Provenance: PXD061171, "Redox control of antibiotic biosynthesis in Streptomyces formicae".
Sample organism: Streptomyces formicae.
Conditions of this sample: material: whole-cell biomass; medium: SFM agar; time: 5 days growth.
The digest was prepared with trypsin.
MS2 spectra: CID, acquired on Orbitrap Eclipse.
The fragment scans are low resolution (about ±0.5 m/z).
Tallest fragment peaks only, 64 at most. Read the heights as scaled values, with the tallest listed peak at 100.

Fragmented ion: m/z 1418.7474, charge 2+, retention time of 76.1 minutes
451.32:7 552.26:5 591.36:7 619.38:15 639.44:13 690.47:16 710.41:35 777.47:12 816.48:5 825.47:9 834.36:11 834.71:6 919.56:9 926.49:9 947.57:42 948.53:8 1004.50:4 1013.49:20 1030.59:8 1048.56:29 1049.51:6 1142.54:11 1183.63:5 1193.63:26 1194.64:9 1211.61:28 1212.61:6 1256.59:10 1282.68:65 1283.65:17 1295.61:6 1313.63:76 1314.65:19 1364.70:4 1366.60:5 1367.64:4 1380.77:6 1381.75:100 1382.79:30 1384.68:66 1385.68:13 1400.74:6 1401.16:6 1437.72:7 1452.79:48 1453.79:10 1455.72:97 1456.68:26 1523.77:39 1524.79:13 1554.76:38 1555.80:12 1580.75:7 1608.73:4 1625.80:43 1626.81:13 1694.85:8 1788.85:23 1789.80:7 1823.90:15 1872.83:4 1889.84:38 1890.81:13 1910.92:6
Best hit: (tmtpro)-NSIASGITYAVAAGNESTDASTK(tmtpro), probability 0.99
PTMs: a TMTpro tag on the N-terminus and a TMTpro tag on K23
Formula: C108[13C]14H200N28[15N]4O44
Matched intensity: 97%
Backbone bonds with an ion: 20 of 22
Source protein: Alkaline serine exoprotease A (KY5_5185, A0A291QFG7)
Residues: 271-293
Measured neutral mass: 2835.480 Da
Order taken from the database: N1-I3
Ions assigned: y(1) = 451.32, y(2) = 552.26, a(3) = 591.36, b(3) = 619.38, y(3) = 639.44, b(4) = 690.47, y(4) = 710.41, b(5) = 777.47, b(6)-H2O = 816.48, y(5) = 825.47, b(6) = 834.36, a(7) = 919.56, y(6) = 926.49, b(7) = 947.57, b(7) isotope = 948.53, y(7) = 1013.49, b(8)-H2O = 1030.59, b(8) = 1048.56, b(8) isotope = 1049.51, y(8) = 1142.54, a(9) = 1183.63, b(9)-H2O = 1193.63, b(9) = 1211.61, b(9) isotope = 1212.61, y(9) = 1256.59, b(10) = 1282.68, b(10) isotope = 1283.65, y(10)-H2O = 1295.61, y(10) = 1313.63, y(10) isotope = 1314.65, b(11)-NH3 = 1364.70, y(11)-H2O = 1366.60, b(11) = 1381.75, b(11) isotope = 1382.79, y(11) = 1384.68, y(11) isotope = 1385.68, y(12)-H2O = 1437.72, b(12) = 1452.79, b(12) isotope = 1453.79, y(12) = 1455.72, y(12) isotope = 1456.68, b(13) = 1523.77, b(13) isotope = 1524.79, y(13) = 1554.76, y(13) isotope = 1555.80, b(14) = 1580.75, y(14)-NH3 = 1608.73, y(14) = 1625.80, y(14) isotope = 1626.81, b(15) = 1694.85, y(15) = 1788.85, y(15) isotope = 1789.80, b(16) = 1823.90, y(16)-NH3 = 1872.83, y(16) = 1889.84, y(16) isotope = 1890.81, b(17) = 1910.92